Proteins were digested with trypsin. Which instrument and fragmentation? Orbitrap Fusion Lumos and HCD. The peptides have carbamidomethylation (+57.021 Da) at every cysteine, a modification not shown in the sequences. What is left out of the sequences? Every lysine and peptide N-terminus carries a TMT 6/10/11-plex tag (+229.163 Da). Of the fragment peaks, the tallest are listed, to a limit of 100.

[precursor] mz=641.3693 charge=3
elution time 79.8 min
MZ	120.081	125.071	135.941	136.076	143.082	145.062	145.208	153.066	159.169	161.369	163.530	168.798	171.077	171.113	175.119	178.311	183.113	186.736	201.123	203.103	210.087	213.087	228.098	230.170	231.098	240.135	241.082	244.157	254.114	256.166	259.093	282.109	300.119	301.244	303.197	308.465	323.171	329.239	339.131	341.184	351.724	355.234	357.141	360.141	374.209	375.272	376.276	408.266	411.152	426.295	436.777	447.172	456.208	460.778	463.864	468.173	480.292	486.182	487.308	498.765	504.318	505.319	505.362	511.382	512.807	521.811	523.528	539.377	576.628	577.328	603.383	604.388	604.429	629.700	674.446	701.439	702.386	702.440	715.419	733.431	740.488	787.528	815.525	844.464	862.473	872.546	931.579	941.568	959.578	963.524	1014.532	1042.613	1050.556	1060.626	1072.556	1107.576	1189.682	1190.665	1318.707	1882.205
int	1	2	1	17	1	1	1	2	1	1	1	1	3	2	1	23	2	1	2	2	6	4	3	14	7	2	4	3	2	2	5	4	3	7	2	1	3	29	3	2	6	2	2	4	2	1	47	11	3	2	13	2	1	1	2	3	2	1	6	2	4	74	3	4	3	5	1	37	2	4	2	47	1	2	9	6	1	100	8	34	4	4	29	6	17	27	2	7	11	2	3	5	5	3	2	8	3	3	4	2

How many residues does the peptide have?
Peptide length = 13 residues.

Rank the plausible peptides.
VPLYIGSTEEVEK
Probability correct: 0.99

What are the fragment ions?
immonium Y = 136.076, int(GS) = 145.062, int(IG) = 171.113, int(TE-CO) = 203.103, int(TE-H2O) = 213.087, tag ion = 230.170, int(TE) = 231.098, int(EE-H2O) = 241.082, y2-H2O²⁺ = 244.157, int(EE) = 259.093, a1 = 301.244, b1 = 329.239, int(TEE) = 360.141, int(PLY) = 374.209, y1 = 376.276, b2 = 426.295, int(STEE) = 447.172, y2-H2O = 487.308, y2 = 505.319, a3 = 511.382, b3 = 539.377, y3 = 604.388, a4 = 674.446, b4 = 702.440, y4-H2O = 715.419, y4 = 733.431, a5 = 787.528, b5 = 815.525, y5-H2O = 844.464, y5 = 862.473, b6 = 872.546, a7 = 931.579, b7-H2O = 941.568, b7 = 959.578, y6 = 963.524, b8-H2O = 1042.613, y7 = 1050.556, b8 = 1060.626, y8 = 1107.576, b10 = 1318.707

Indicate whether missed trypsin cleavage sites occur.
Missed cleavages: none.

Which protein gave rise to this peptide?
Fructose-1,6-bisphosphatase 1, chloroplastic (CFBP1, P25851), residues 399 to 411; number of other genes with the same peptide: 1.

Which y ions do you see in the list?
y1, y2, y3, y4, y5, y6, y7 and y8.

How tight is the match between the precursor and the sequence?
The deviation from the calculated m/z of 641.3677 is +2.4 ppm.